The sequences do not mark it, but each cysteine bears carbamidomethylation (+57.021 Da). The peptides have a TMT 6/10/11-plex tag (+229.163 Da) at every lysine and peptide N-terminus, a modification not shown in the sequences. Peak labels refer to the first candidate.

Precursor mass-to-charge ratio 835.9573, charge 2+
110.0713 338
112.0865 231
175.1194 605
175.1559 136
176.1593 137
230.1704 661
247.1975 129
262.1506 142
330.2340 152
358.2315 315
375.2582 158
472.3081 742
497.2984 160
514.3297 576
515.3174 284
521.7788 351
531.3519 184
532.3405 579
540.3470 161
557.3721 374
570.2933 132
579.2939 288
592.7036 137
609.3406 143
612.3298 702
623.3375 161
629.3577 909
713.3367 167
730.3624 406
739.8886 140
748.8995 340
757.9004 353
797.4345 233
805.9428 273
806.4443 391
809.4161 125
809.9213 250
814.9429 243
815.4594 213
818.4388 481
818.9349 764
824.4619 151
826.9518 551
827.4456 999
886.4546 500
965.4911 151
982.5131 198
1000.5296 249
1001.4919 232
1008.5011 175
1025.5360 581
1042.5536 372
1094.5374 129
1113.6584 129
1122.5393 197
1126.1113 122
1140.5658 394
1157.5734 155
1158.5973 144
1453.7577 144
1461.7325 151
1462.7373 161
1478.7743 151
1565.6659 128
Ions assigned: 175.1194 is y1 +R; 262.1506 is y2 +S; 730.3624 is y6; 1042.5536 is y9 +GVR; 521.7788 is y9(2+); 1157.5734 is y10 +N(deam); 579.2939 is y10(2+); 358.2315 is b1 +Q; 514.3297 is b2 +R; 629.3577 is b3 +N(deam); 748.8995 is b11(2+); 713.3367 is y6-NH3; 1025.5360 is y9-NH3; 570.2933 is y10-H2O(2+); 497.2984 is b2-NH3; 612.3298 is b3-NH3; 623.3375 is b9-NH3(2+); 1478.7743 is b11-H2O; 739.8886 is b11-H2O(2+); 330.2340 is a1; 826.9518 is p-H2O(2+); 827.4456 is p-NH3(2+); 110.0713 is immonium H; 112.0865 is immonium R-NH3; 230.1704 is intact tag
First choice: QRN(deam)GVRPSHFSR
Certainty: firm
Modifications: deamidation on N3
Formula: C68[13C]4H116N25[15N]O20
Source protein: Small ribosomal subunit protein eS19 (Rps19, Q9CZX8)
Position in protein: 83-94
Organism: Mus musculus
Observed mass: 1669.900 Da

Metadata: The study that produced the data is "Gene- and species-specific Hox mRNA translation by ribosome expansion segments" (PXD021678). The sample is from Mus musculus. Sample details: strain: C3H/10T1/2; material: cell lysate; extract: 4xS1m aptamer RNA pulldown, RNase A eluate. The digestion used trypsin. Spectra from LTQ Orbitrap Elite, fragmentation method HCD.